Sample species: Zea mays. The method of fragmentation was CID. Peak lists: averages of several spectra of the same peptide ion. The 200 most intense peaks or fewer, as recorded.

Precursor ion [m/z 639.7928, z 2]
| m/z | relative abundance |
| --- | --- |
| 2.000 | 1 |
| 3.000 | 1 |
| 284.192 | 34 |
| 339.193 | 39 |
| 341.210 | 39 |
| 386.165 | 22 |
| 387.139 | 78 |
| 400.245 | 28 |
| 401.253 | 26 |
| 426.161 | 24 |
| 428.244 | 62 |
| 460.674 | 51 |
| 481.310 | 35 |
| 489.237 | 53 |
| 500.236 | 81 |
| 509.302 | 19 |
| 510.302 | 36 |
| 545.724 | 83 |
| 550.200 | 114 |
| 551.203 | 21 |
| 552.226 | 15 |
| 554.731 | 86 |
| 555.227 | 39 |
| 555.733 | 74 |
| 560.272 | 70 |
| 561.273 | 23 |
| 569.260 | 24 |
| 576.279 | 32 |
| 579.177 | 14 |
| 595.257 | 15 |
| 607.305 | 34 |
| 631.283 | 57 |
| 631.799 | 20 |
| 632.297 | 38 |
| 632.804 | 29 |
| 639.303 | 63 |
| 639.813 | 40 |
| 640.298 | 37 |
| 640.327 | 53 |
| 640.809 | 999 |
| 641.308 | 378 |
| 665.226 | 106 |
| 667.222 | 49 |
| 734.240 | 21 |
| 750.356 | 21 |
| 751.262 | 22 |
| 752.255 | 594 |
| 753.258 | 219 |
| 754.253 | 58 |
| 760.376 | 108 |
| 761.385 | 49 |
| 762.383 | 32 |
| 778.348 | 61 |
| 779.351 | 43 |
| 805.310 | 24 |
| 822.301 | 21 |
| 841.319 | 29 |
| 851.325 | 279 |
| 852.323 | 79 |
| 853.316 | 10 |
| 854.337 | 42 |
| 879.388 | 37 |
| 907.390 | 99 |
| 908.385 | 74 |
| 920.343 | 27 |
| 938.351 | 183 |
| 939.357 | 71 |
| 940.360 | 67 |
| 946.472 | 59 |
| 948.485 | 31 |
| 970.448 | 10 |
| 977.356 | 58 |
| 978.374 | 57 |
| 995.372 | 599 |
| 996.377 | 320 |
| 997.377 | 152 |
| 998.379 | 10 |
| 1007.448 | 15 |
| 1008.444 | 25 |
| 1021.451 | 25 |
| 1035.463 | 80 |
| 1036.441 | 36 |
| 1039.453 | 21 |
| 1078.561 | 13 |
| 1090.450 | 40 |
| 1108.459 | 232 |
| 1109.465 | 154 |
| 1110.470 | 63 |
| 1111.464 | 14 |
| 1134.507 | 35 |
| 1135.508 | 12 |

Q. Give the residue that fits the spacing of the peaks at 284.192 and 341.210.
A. The peaks are 57.018 apart, matching glycine (G) with residue mass 57.021.

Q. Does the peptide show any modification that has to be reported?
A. Modified: yes (carbamidomethylation on C10).

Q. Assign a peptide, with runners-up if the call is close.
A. AVLGSVSDYC(+57.02)AH [firm, 99%]

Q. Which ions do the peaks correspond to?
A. b3 = 284.192 | b4 = 341.210 | y3 = 387.139 | a5 = 400.245 | y7 2+ = 426.161 | b5 = 428.244 | y8-H2O 2+ = 460.674 | b6-H2O = 509.302 | y10-H2O 2+ = 545.724 | y4 = 550.200 | y4 isotope = 551.203 | y10 2+ = 554.731 | y10 2+ isotope = 555.227 | y11-H2O 2+ = 595.257 | y5 = 665.226 | y6-H2O = 734.240 | y6 = 752.255 | y6 isotope = 753.258 | y6 2nd isotope = 754.253 | y7 = 851.325 | y7 isotope = 852.323 | y7 2nd isotope = 853.316 | y8-H2O = 920.343 | y8 = 938.351 | y8 isotope = 939.357 | y8 2nd isotope = 940.360 | y9-H2O = 977.356 | y9-H2O isotope = 978.374 | y9 = 995.372 | y9 isotope = 996.377 | y9 2nd isotope = 997.377 | y9 3rd isotope = 998.379 | y10-H2O = 1090.450 | y10 = 1108.459 | y10 isotope = 1109.465 | y10 2nd isotope = 1110.470 | y10 3rd isotope = 1111.464

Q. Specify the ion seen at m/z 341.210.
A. Peak m/z 341.210 -> b4: the first 4 residues (AVLG), charge 1+.

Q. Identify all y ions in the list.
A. y3, y4, y5, y6, y7, y8, y9 and y10.